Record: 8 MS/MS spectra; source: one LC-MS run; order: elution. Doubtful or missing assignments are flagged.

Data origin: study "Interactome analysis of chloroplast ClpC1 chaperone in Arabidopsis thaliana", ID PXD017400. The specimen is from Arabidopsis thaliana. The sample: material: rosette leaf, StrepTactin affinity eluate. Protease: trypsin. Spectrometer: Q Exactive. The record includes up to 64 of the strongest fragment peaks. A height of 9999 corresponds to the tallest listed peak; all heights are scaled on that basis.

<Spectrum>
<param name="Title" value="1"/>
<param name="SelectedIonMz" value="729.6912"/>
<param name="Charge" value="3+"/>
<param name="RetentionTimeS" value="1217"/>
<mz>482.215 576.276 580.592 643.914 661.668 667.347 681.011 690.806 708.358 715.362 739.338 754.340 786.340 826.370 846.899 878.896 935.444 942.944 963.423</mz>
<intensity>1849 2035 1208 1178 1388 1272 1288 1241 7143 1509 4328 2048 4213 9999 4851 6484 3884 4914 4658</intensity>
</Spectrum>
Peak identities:
m/z 576.276: y5
m/z 739.338: y6
m/z 826.370: y7
m/z 963.423: y8
m/z 482.215: y8 2+
m/z 786.340: y14 2+
m/z 878.896: y15 2+
m/z 935.444: y16 2+
m/z 942.944: b17 2+
m/z 754.340: y14-CH4SO 2+
m/z 846.899: y15-CH4SO 2+
m/z 708.358: precursor-CH4SO 3+
Plausible peptides: {"FGIIK(+57.02)GTM(+15.99)TTTHSYTGDQR": "40%"}

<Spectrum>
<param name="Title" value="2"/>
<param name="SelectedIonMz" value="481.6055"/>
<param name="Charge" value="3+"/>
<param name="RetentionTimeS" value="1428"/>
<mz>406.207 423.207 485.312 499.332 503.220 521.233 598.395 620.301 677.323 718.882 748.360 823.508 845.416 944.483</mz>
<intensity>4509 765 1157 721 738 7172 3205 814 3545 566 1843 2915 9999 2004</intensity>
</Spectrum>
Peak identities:
m/z 406.207: y4
m/z 521.233: y5
m/z 620.301: y6
m/z 677.323: y7
m/z 748.360: y8
m/z 845.416: y9
m/z 423.207: y9 2+
m/z 944.483: y10
m/z 598.395: b5
m/z 823.508: b8
m/z 503.220: y5-H2O
Plausible peptides: {"(+57.02)-ISLKVPAGVDSGSR": "45%", "ISLK(+57.02)VPAGVDSGSR": "25%"}

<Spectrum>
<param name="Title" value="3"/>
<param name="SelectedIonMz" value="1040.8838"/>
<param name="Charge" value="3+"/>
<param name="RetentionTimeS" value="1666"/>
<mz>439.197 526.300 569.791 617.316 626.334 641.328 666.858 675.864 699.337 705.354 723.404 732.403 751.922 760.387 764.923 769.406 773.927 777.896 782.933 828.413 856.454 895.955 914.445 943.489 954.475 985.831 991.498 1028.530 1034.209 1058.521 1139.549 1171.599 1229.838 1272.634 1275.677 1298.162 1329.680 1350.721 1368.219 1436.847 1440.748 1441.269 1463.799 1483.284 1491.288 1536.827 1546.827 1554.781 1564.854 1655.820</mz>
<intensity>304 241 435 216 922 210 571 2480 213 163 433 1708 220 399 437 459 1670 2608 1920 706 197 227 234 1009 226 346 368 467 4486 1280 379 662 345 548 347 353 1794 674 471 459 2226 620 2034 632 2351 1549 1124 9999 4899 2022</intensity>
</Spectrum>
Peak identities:
m/z 526.300: y4
m/z 641.328: y5
m/z 769.406: y6
m/z 856.454: y7
m/z 943.489: y8
m/z 1058.521: y9
m/z 1171.599: y10
m/z 1272.634: y11
m/z 1329.680: y12
m/z 1554.781: y14
m/z 777.896: y14 2+
m/z 1655.820: y15
m/z 828.413: y15 2+
m/z 1440.748: y26 2+
m/z 1491.288: y27 2+
m/z 439.197: b4
m/z 699.337: b6
m/z 569.791: b10 2+
m/z 626.334: b11 2+
m/z 1350.721: b12
m/z 675.864: b12 2+
m/z 1463.799: b13
m/z 732.403: b13 2+
m/z 1564.854: b14
m/z 782.933: b14 2+
m/z 1275.677: y23-NH3 2+
m/z 991.498: b9-H2O
m/z 617.316: b11-H2O 2+
m/z 666.858: b12-H2O 2+
m/z 723.404: b13-H2O 2+
m/z 1546.827: b14-H2O
m/z 773.927: b14-H2O 2+
m/z 1034.209: precursor-H2O 3+
Plausible peptides: {"HTEALFGRPEIVITPQGTIDSSKDEHIK via the M+2 peak": "99%"}
Modified residues: none | Calculated monoisotopic mass: 3117.6095 Da | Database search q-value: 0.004

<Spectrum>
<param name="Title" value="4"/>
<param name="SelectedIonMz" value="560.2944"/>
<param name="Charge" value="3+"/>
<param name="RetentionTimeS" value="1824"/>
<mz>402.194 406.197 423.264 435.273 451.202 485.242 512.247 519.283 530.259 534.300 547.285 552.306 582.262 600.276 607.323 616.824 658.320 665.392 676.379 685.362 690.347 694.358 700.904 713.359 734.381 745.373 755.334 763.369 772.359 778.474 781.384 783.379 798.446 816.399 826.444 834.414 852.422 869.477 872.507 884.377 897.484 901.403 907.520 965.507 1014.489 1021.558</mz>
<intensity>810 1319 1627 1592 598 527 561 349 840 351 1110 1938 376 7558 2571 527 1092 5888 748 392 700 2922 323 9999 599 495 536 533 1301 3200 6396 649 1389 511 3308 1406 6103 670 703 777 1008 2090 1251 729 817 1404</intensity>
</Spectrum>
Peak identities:
m/z 423.264: y3
m/z 552.306: y4
m/z 665.392: y5
m/z 778.474: y6
m/z 907.520: y7
m/z 1021.558: y8
m/z 402.194: b4
m/z 530.259: b5
m/z 658.320: b6
m/z 772.359: b7
m/z 901.403: b8
m/z 451.202: b8 2+
m/z 1014.489: b9
m/z 534.300: y4-H2O
m/z 512.247: b5-H2O
m/z 755.334: b7-NH3
m/z 884.377: b8-NH3
m/z 406.197: int LEY
m/z 519.283: int ILEY
Plausible peptides: {"KSAN(+0.98)QQNEILEYLK": "95%"}
Modified residues: deamidation on N4 | Calculated monoisotopic mass: 1677.8574 Da | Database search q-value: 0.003

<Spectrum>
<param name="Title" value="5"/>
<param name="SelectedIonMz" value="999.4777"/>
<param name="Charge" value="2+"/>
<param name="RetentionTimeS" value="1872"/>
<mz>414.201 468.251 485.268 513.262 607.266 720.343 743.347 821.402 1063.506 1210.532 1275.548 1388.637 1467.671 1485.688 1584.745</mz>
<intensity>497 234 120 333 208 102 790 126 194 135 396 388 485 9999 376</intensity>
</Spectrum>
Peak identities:
m/z 607.266: y5
m/z 720.343: y6
m/z 821.402: y7
m/z 1063.506: y9
m/z 1275.548: y11
m/z 1388.637: y12
m/z 1485.688: y13
m/z 743.347: y13 2+
m/z 1584.745: y14
m/z 414.201: b4
m/z 513.262: b5
m/z 1467.671: y13-H2O
Plausible peptides: {"ADLNVPLD(-18.01)DNQTITDDTR": "20%", "ADLNVPLDD(-18.01)NQTITDDTR": "20%"}

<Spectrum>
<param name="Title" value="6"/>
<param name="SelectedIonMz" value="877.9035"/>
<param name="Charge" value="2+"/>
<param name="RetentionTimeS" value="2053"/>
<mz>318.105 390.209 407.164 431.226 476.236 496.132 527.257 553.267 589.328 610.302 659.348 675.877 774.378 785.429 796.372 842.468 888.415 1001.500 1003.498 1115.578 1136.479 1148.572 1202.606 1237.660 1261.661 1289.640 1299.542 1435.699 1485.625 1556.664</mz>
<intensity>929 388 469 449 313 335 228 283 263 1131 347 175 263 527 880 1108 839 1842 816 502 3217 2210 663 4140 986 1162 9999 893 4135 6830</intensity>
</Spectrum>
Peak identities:
m/z 390.209: y3
m/z 553.267: y4
m/z 610.302: y5
m/z 796.372: y6
m/z 1136.479: y9
m/z 1299.542: y10
m/z 1485.625: y11
m/z 1556.664: y12
Plausible peptides: {"VVAWYD(-18.01)NEWGYSQR": "65%", "VVAWYDNE(-18.01)WGYSQR": "25%"}

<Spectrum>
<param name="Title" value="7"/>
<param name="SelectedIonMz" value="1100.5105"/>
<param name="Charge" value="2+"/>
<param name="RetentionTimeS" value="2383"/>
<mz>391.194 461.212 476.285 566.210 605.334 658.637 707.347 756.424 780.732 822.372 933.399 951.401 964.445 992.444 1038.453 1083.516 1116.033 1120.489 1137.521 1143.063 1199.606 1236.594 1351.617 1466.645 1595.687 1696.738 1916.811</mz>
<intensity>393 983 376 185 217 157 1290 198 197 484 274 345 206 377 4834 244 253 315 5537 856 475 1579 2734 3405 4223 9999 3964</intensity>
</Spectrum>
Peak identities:
m/z 461.212: y4
m/z 707.347: y6
m/z 822.372: y7
m/z 1038.453: y9
m/z 1137.521: y10
m/z 1236.594: y11
m/z 1351.617: y12
m/z 1466.645: y13
m/z 1595.687: y14
m/z 1696.738: y15
m/z 1916.811: y17
m/z 605.334: b6
m/z 933.399: y8-H2O
m/z 1120.489: y10-NH3
Plausible peptides: {"GILGYTEDDVVST(+27.99)DFVGDNR": "55%", "GILGYTEDDVVS(+27.99)TDFVGDNR": "35%"}

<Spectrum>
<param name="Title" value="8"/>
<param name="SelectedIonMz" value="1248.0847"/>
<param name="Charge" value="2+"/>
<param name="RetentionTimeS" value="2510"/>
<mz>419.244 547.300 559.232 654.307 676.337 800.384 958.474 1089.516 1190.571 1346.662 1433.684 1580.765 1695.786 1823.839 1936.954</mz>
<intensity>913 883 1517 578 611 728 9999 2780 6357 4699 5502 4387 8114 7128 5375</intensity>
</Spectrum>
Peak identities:
m/z 419.244: y3
m/z 547.300: y4
m/z 676.337: y5
m/z 958.474: y8
m/z 1089.516: y9
m/z 1190.571: y10
m/z 1346.662: y12
m/z 1433.684: y13
m/z 1580.765: y14
m/z 1695.786: y15
m/z 1823.839: y16
m/z 1936.954: y17
m/z 559.232: b6
m/z 800.384: b8
m/z 654.307: b7-H2O
Plausible peptides: {"SAAEEALQS(+27.99)FSGVTMPNAEQPFR": "90%"}
Modified residues: formylation on S9 | Calculated monoisotopic mass: 2494.1435 Da | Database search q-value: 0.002